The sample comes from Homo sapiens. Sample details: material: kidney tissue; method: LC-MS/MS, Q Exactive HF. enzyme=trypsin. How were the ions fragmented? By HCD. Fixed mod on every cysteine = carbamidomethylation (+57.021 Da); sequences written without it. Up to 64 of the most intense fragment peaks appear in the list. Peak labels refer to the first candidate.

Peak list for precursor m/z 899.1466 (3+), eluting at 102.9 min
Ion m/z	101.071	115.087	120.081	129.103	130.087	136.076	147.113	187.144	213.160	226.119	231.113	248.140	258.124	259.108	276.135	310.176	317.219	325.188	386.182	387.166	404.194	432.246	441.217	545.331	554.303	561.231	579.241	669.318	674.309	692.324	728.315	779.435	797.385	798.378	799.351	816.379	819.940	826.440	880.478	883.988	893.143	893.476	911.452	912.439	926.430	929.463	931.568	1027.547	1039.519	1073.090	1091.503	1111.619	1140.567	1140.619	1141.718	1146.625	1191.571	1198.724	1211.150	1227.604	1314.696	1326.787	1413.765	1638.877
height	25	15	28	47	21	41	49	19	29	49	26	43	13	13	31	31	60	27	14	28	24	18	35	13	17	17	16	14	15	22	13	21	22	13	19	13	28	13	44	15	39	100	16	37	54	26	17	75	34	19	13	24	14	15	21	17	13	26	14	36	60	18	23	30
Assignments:
precursor-NH3(3+)	893.476
y9	1027.547
y12	1314.696
y3	317.219
y1	147.113
internal PQ	226.119
y1-H2O	129.103
y8	880.478
a2	248.140
precursor-H2O(3+)	893.143
b8-NH3	912.439
b2	276.135
y15	1638.877
y15(2+)	819.940
immonium F	120.081
b3-NH3	387.166
internal PQV	325.188
b8	929.463
a1	101.071
b3	404.194
y13	1413.765
y1-NH3	130.087
y7	779.435
b7-NH3	799.351
y20(2+)	1073.090
y4	432.246
y21(2+)	1146.625
b8-H2O	911.452
y16(2+)	883.988
b3-H2O	386.182
b7	816.379
b15-NH3(2+)	826.440
y5	545.331
b6-NH3	728.315
b2-H2O	258.124
b2-NH3	259.108
Assignment: QFQFGHALKPQVSSIFTSFLDGLK [very high]
Modifications: none | Bonds covered: 15 of 23 | From protein: Alkyldihydroxyacetonephosphate synthase, peroxisomal (AGPS, O00116) | Location: 425-448 | Taxon: Homo sapiens
Likely also present: AADGTYILNGDYTLSTLEQDIMYK, 3+, precursor 899.10. Ions: y2 310.176, y3 441.217, y4 554.303, b6 579.241, b7 692.324, y6 797.385, y7 926.430, y8 1039.519, b11 1091.503, y9 1140.567